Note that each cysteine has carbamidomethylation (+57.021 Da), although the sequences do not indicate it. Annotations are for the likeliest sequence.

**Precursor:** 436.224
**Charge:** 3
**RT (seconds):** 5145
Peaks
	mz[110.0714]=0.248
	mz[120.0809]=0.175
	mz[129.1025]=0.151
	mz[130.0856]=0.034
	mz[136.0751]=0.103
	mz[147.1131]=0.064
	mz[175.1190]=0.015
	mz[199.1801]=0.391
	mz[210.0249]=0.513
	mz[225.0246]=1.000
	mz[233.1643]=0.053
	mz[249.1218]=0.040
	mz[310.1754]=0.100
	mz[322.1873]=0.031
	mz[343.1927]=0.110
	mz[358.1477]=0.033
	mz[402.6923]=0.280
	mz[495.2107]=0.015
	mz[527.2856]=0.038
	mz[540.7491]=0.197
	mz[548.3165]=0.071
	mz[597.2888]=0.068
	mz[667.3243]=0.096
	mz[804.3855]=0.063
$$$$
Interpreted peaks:
199.1801,a2+
402.6923,y6++
110.0714,immonium H
540.7491,y8++
120.0809,immonium F
129.1025,y1-H2O+
136.0751,immonium Y
310.1754,y2+
667.3243,y5+
597.2888,y9++
147.1131,y1+
804.3855,y6+
130.0856,y1-NH3+
495.2107,int HGYH
Ranked matches: {"LIFEHGYHYK": "very strong"}
Mods: none
Explained intensity: 51%
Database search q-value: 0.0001
Protein: Helicase HerA central domain-containing protein (PP_4448, Q88EL4)
Position in protein: 413-422
Species: Pseudomonas putida

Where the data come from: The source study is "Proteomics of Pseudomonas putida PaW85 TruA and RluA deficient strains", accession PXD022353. The sample was sourced from Pseudomonas putida KT2440. Sample conditions: strain: PaW85 (KT2440 isogenic); material: whole cells; genotype: rluA deletion; medium: M9 glucose + casamino acids; time: mid-log phase. Cleavage enzyme: trypsin. Instrument for these spectra: LTQ Orbitrap XL.